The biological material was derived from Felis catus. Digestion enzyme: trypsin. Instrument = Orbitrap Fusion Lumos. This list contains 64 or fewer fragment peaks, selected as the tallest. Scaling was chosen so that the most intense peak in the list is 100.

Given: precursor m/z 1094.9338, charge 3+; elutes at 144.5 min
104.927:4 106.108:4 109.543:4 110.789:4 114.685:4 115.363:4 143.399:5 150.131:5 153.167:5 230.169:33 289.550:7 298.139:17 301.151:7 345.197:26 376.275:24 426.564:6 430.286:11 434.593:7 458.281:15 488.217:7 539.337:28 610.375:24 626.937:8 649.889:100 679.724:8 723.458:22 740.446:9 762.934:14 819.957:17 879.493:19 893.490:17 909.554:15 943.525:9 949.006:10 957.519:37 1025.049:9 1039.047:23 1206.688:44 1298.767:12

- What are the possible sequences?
  [+229.1629]-DITGPLK[+229.1629]DPENFQYPAESVLAYK[+229.1629] (confidence 0.99)

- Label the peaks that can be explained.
  376.275 = y1; 539.337 = y2; 610.375 = y3; 723.458 = y4; 909.554 = y6; 1206.688 = y9; 345.197 = b1; 458.281 = b2; 1298.767 = b8; 649.889 = b8++; 762.934 = b10++; 819.957 = b11++; 893.490 = b12++; 957.519 = b13++; 1039.047 = b14++; 949.006 = b13-NH3++; 430.286 = a2; 298.139 = int PAE; 230.169 = cleaved tag

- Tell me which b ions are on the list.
  b1, b2, b8, b10, b11, b12, b13 and b14.

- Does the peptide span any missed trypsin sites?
  1: after K7.

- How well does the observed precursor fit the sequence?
  Taking 1094.9337 as the calculated m/z, the error equals +0.1 ppm.